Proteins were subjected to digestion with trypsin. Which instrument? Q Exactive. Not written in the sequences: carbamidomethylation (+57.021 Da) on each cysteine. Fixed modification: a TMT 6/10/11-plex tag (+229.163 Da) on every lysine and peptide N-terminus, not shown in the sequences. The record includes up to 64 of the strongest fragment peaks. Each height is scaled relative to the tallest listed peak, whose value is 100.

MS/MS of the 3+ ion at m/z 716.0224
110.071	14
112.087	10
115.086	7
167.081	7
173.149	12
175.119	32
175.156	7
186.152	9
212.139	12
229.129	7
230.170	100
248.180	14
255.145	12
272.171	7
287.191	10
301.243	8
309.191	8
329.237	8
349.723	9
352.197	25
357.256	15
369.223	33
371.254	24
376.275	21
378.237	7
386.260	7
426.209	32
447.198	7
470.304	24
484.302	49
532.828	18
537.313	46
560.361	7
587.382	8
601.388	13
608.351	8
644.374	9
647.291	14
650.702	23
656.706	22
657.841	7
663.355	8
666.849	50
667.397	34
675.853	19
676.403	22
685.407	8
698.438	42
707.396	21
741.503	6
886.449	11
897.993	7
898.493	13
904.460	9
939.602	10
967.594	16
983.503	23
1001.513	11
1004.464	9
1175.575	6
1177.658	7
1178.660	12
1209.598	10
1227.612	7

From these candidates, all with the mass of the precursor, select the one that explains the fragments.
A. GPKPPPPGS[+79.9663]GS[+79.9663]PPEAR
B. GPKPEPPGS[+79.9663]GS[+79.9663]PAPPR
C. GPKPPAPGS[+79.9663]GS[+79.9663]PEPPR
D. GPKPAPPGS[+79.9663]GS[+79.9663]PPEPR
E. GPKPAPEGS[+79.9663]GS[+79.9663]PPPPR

B, which is GPKPEPPGS[+79.9663]GS[+79.9663]PAPPR. b and y ions matched in the spectrum: 5 for A, 10 for B, 6 for C, 5 for D and 6 for E.

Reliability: 0.99
Fragment annotation: 175.12 = y1 +R, 272.17 = y2 +P, 369.22 = y3 +P, 537.31 = y5 +PA, 287.19 = b1 +G, 741.50 = b3 +PK, 371.25 = b3^2, 967.59 = b5 +PE, 484.30 = b5^2, 532.83 = b6^2 +P, 255.15 = y2-NH3, 352.20 = y3-NH3, 663.36 = y7-H3PO4, 644.37 = b9-H3PO4^2, 939.60 = a5, 112.09 = imm R-NH3, 230.17 = whole tag